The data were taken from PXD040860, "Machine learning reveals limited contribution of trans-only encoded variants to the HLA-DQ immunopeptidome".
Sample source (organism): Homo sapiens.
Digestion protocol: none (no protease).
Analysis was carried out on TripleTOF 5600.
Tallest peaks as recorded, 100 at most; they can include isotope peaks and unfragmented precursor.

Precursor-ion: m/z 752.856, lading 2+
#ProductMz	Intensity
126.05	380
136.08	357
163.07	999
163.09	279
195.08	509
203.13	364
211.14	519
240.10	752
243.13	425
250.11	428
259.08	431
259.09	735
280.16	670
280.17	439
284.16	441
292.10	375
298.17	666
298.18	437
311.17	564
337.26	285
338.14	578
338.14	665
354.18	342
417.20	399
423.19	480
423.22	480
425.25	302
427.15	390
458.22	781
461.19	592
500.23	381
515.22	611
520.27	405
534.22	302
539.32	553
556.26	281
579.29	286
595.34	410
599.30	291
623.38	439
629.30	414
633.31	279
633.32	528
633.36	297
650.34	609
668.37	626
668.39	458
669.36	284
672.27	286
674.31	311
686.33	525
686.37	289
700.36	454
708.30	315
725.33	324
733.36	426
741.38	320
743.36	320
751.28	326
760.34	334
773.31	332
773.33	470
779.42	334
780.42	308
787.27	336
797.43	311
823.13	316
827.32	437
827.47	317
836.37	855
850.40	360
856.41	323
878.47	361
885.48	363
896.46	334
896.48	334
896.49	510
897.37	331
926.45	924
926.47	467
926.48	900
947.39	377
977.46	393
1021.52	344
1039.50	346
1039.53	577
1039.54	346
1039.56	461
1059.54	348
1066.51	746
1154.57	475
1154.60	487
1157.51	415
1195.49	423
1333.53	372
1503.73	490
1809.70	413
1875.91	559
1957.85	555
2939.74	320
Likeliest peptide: EEPLSLQELDTSSG
Confidence: highly likely
Not ruled out: -
Molecular formula: C62H101N15O28
Share of listed intensity explained: 14%
Bonds covered: 8 of 13
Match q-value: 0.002
Protein match: Coronin-1A (CORO1A, P31146)
Location: 256-269
Organism: Homo sapiens
Residues whose order the peaks leave open: P3-S5, T11-S12, S13-G14
Fragment annotation: 163.07 (y2), 259.09 (b2), 338.14 (b3-H2O), 556.26 (b5), 708.30 (y7), 836.37 (y8), 926.45 (b8), 1021.52 (b9-H2O), 1039.53 (b9), 1154.57 (b10)